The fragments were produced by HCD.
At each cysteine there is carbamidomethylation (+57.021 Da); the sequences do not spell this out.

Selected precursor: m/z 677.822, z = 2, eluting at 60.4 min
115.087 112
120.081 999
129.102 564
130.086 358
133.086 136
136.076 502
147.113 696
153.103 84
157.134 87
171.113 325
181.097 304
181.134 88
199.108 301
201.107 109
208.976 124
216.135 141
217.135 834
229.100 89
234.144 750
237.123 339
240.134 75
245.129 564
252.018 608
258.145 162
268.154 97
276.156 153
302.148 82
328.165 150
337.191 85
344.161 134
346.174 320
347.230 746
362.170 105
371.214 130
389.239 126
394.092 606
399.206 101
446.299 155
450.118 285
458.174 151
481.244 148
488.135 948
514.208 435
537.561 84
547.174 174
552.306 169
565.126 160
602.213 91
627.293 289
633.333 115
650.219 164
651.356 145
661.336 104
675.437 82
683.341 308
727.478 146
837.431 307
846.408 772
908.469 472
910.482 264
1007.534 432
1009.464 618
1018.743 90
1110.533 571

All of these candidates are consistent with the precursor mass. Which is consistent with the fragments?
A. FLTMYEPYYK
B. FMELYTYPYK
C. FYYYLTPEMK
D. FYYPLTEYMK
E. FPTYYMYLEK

Selected: E, FPTYYMYLEK. Compare the matched b and y ions: 1 for A, 1 for B, 1 for C, 1 for D and 10 for E.

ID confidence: very high, 99%
Assigned peaks:
120.081: imm. F
129.102: y1-H2O
130.086: y1-NH3
136.076: imm. Y
147.113: y1
217.135: a2
245.129: b2
258.145: y2-H2O
276.156: y2
328.165: b3-H2O
344.161: internal-PTY-H2O
346.174: b3
362.170: internal-PTY
389.239: y3
458.174: internal-YYM
552.306: y4
683.341: y5
846.408: y6
1009.464: y7
1110.533: y8